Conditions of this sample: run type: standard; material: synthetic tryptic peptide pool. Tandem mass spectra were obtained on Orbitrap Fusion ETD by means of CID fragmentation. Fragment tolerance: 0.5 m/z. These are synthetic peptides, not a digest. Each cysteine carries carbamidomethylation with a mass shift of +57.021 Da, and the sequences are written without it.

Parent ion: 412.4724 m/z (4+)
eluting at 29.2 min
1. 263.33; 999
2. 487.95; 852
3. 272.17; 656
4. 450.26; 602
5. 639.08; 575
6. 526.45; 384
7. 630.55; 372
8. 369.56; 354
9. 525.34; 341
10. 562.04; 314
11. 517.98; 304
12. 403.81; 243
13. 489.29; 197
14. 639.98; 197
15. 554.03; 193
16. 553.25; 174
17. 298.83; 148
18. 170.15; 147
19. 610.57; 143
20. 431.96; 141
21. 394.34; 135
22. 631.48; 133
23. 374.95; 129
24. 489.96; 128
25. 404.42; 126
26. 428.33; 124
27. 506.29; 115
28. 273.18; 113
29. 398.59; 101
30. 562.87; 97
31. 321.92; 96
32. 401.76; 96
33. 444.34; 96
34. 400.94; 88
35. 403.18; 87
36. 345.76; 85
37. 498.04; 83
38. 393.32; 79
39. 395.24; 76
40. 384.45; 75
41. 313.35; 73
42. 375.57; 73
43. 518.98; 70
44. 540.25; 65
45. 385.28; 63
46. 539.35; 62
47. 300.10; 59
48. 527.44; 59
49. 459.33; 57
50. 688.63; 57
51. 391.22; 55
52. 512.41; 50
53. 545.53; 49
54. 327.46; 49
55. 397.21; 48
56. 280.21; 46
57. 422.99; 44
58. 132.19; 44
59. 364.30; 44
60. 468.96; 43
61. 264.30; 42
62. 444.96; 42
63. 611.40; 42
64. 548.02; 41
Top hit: WIKEIDEHAPGVPR
Match confidence: 99%
PTMs: none; Formula: C75H115N21O21; Error: +1.7 ppm; Explained intensity: 53%; Bonds covered: 8 of 13; Order not shown by the fragments: K3-I5, E7-H8, P10-G11, P13-R14
Fragment ions: 272.17 y2 | 525.34 y5 | 263.33 y5++ | 298.83 y6++ | 431.96 y8++ | 489.29 y9++ | 450.26 y12+++ | 487.95 y13+++ | 300.10 b2 | 526.45 b8++ | 562.04 b9++ | 639.08 b11++ | 539.35 b4-H2O | 540.25 b4-NH3 | 428.33 y4 or b3 | 610.57 y11++ or b10++